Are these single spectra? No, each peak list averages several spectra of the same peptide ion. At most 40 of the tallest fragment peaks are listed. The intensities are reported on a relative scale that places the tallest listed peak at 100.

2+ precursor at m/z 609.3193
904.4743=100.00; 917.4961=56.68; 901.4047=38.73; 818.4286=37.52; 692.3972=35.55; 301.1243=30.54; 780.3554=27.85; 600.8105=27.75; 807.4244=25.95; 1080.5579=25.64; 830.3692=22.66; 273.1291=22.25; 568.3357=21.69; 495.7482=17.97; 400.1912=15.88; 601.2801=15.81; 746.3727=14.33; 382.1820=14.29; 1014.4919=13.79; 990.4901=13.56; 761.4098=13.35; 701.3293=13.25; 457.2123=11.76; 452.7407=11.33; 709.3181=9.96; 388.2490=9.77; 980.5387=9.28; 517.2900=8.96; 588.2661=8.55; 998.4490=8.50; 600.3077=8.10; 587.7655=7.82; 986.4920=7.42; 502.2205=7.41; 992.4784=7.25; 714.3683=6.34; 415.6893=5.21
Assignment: HYVGPFEAIGK, near certain
Modifications: none
Theoretical neutral mass: 1216.6241 Da
Intensity explained: 49%
Order taken from the database: P5-F6, G10-K11
Ions assigned:
904.4743=100.00 = ?; 917.4961=56.68 = y9+; 901.4047=38.73 = b8+; 818.4286=37.52 = y8+; 692.3972=35.55 = ?; 301.1243=30.54 = b2+; 780.3554=27.85 = ?; 600.8105=27.75 = ?; 807.4244=25.95 = ?; 1080.5579=25.64 = y10+; 830.3692=22.66 = b7+; 273.1291=22.25 = a2+; 568.3357=21.69 = ?; 495.7482=17.97 = ?; 400.1912=15.88 = b3+; 601.2801=15.81 = ?; 746.3727=14.33 = ?; 382.1820=14.29 = b3-H2O+; 1014.4919=13.79 = b9+; 990.4901=13.56 = ?; 761.4098=13.35 = y7+; 701.3293=13.25 = b6+; 457.2123=11.76 = b4+; 452.7407=11.33 = ?; 709.3181=9.96 = ?; 388.2490=9.77 = y4+; 980.5387=9.28 = ?; 517.2900=8.96 = y5+; 588.2661=8.55 = ?; 998.4490=8.50 = ?; 600.3077=8.10 = p-H2O++; 587.7655=7.82 = ?; 986.4920=7.42 = a9+; 502.2205=7.41 = ?; 992.4784=7.25 = ?; 714.3683=6.34 = ?; 415.6893=5.21 = b7++

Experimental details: Species of origin: Zea mays. Method used for fragmentation: CID.